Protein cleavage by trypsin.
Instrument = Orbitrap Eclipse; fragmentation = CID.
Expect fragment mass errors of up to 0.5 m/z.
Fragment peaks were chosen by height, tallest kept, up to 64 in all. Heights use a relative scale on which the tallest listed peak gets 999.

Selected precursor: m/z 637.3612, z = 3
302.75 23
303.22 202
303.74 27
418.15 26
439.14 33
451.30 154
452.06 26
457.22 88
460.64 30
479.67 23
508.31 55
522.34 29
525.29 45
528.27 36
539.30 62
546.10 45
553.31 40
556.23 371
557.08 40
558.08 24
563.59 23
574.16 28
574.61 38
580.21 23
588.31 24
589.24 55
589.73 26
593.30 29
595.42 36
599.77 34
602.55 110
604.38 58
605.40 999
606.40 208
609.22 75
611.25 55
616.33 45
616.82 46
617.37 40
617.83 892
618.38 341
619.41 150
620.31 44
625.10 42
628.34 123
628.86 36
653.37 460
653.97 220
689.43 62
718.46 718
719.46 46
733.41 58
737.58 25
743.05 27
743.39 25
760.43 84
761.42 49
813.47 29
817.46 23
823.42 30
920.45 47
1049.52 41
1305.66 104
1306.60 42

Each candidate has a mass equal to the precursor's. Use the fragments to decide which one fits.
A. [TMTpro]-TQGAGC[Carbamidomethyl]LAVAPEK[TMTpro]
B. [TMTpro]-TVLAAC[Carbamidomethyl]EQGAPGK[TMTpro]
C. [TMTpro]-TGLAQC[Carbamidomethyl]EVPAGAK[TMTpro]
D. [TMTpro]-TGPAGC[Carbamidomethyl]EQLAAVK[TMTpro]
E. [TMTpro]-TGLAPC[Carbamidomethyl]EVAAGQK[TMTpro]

Answer B: [TMTpro]-TVLAAC[Carbamidomethyl]EQGAPGK[TMTpro]. Matched b and y ions by option: 4 for A, 12 for B, 2 for C, 1 for D and 2 for E.

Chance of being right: 99%
Peak assignments:
m/z 451.30: y1
m/z 508.31: y2
m/z 605.40: y3
m/z 303.22: y3(2+)
m/z 733.41: y5
m/z 611.25: y9(2+)
m/z 618.38: b3
m/z 689.43: b4
m/z 760.43: b5
m/z 920.45: b6
m/z 1049.52: b7
m/z 525.29: b7(2+)
m/z 589.24: b8(2+)
m/z 617.83: b9(2+)
m/z 1305.66: b10
m/z 653.37: b10(2+)
m/z 588.31: y3-NH3
m/z 602.55: y9-H2O(2+)
m/z 606.40: y3 iso1
m/z 619.41: b3 iso1
m/z 761.42: b5 iso1
m/z 1306.60: b10 iso1